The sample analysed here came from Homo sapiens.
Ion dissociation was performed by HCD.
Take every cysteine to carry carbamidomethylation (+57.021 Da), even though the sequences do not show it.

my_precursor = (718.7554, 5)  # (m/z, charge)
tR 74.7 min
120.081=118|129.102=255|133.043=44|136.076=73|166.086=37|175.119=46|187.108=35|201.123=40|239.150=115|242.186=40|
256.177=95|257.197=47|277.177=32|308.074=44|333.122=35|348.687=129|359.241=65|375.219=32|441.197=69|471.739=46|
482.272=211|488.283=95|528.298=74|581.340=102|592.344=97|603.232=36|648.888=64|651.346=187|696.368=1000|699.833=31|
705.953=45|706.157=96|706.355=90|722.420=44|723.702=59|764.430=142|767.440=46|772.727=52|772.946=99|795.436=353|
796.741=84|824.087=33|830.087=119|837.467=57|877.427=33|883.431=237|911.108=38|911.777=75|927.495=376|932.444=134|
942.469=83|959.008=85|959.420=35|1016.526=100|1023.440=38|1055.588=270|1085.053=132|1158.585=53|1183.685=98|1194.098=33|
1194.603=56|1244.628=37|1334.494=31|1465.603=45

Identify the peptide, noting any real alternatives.
VRPEVDVM[Oxidation]CTAFHDNEETFLKKYLYEIAR
Match probability: 99%

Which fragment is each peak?
120.08 = b2-NH3²⁺, 133.04 = immonium C(cam), 136.08 = immonium Y, 175.12 = y1, 239.15 = b2-NH3, 242.19 = internal-LK, 256.18 = b2, 257.20 = internal-KK, 308.07 = internal-M[Oxidation]C, 333.12 = internal-CTA, 348.69 = b6²⁺, 359.24 = y3, 441.20 = internal-PEVD, 471.74 = b8²⁺, 482.27 = b4, 488.28 = y4, 528.30 = y8²⁺, 581.34 = b5, 592.34 = y9²⁺, 648.89 = y10²⁺, 651.35 = y5, 696.37 = b6, 705.95 = p-CH4SO⁵⁺, 706.16 = p-CH4SO⁵⁺ isotope, 706.36 = p-CH4SO⁵⁺ 2nd isotope, 722.42 = y11²⁺, 723.70 = y17³⁺, 764.43 = y6, 767.44 = a7, 772.73 = y18³⁺, 772.95 = y12²⁺, 795.44 = b7, 830.09 = y20³⁺, 837.47 = y13²⁺, 883.43 = y21³⁺, 927.50 = y7, 932.44 = y22³⁺, 942.47 = b8, 959.01 = y15²⁺, 1016.53 = y16²⁺, 1023.44 = b17²⁺, 1055.59 = y8, 1085.05 = y17²⁺, 1158.59 = y18²⁺, 1183.69 = y9, 1194.10 = y19²⁺, 1194.60 = y19²⁺ isotope, 1244.63 = y20²⁺

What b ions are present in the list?
b2, b4, b5, b6, b7, b8 and b17.

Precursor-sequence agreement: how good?
The computed m/z is 718.7549; the error is therefore +0.7 ppm.

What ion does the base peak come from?
The peak at m/z 696.368 is assigned to b6, which represents the first 6 residues (VRPEVD), charge 1+.